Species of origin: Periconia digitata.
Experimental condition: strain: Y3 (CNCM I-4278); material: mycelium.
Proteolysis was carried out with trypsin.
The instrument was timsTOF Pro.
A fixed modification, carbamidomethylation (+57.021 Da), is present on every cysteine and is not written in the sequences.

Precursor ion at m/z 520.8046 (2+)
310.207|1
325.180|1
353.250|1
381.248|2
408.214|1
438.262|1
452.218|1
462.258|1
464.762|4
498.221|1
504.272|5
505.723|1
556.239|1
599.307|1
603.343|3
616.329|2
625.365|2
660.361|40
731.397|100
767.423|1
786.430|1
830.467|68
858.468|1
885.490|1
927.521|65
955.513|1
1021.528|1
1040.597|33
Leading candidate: LPVAGVETVR
Confidence: very strong
Elemental formula: C46H81N13O14 | Explained intensity: 93% | Cleavages seen: 7 of 9 | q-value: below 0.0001 | Source protein: SnoaL-like domain-containing protein (PDIGIT_LOCUS2074, A0A9W4XQK3) | Residues: 423-432 | Protein's organism: Periconia digitata | Neutral mass: 1039.595 Da | Residues the ladder does not order: E7-T8, V9-R10
Fragment assignments: 731.40 -> y7, 830.47 -> y8, 927.52 -> y9, 660.36 -> y6, 1040.60 -> precursor, 504.27 -> y4, 603.34 -> y5, 381.25 -> b4, 438.26 -> b5, 767.42 -> b8, 353.25 -> a4, 310.21 -> b3